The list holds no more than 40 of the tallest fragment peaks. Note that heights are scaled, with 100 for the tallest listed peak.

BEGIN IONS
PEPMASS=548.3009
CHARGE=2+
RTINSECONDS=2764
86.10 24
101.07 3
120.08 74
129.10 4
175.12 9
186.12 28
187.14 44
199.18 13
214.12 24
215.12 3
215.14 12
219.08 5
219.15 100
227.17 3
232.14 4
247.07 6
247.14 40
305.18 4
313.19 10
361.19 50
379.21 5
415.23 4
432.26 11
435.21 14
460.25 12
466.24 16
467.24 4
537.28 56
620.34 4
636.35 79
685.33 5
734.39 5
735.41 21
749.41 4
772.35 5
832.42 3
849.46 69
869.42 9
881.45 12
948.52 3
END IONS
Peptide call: FVNVVASFGR (very high)
Modifications: none
Molecular formula: C51H78N14O13
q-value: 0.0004
From protein: Ubiquitin-like domain-containing protein (PSYICH_LOCUS6003, A0A9P0CRT9)
Ions assigned: {"y1": 175.12, "y2": 232.14, "y3": 379.21, "y4": 466.24, "y5": 537.28, "y6": 636.35, "y7": 735.41, "y8": 849.46, "y9": 948.52, "b2": 247.14, "b3": 361.19, "b4": 460.25, "y8-NH3": 832.42, "a2": 219.15, "a4": 432.26, "internal VN-CO": 186.12, "internal VN": 214.12, "internal VNV": 313.19, "Imm-F": 120.08}

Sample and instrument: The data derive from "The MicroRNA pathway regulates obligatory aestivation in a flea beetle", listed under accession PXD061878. Sample organism: Psylliodes chrysocephalus. The sample: material: whole body, adult females (pool of 4). Peptides were generated by digestion with trypsin. Setup: Q Exactive, HCD.